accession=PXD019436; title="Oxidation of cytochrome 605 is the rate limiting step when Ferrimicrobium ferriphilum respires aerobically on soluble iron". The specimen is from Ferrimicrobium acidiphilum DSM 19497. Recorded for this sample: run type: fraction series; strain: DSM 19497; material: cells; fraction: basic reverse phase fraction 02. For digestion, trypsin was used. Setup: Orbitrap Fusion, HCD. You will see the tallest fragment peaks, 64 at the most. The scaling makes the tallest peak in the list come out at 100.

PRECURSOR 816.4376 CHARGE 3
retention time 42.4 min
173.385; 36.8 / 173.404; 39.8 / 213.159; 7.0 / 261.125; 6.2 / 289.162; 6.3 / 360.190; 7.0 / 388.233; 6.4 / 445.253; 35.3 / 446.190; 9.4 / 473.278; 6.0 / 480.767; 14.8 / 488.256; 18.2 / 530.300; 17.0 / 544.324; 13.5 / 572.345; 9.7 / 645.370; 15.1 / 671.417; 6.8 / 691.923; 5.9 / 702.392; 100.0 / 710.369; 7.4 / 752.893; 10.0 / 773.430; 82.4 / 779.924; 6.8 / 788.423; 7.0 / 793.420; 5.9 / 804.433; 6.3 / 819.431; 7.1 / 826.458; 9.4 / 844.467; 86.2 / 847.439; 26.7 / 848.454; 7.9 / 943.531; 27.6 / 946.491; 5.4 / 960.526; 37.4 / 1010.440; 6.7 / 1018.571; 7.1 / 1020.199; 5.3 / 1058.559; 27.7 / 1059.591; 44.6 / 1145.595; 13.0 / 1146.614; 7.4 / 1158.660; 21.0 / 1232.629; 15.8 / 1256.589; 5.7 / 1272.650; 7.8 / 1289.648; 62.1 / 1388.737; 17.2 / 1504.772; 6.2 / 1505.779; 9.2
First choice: MDKLPYVLVVGSSDVAAGTVGVNR
Conf.: secure
Modifications: none; Precursor mass error: +0.8 ppm; From protein: Threonine--tRNA ligase (thrZ, A0A0D8FXE8); Position in protein: 588-611; Species: Ferrimicrobium acidiphilum; Precursor neutral mass: 2446.291 Da; Residues the ladder does not order: M1-L4, P5-V7, N23-R24
Explained peaks: 289.162 y_2, 388.233 y_3, 445.253 y_4, 544.324 y_5, 645.370 y_6, 702.392 y_7, 773.430 y_8, 844.467 y_9, 943.531 y_10, 1058.559 y_11, 1145.595 y_12, 1232.629 y_13, 1289.648 y_14, 488.256 b_4, 847.439 b_7, 960.526 b_8, 480.767 b_8++, 1059.591 b_9, 530.300 b_9++, 1158.660 b_10, 1504.772 b_14, 752.893 b_14++, 826.458 y_9-H2O, 793.420 b_15-H2O++, 213.159 internal VL, 261.125 internal PY, 473.278 internal LPYV, 572.345 internal PYVLV, 671.417 internal PYVLVV, 1505.779 b_14 isotope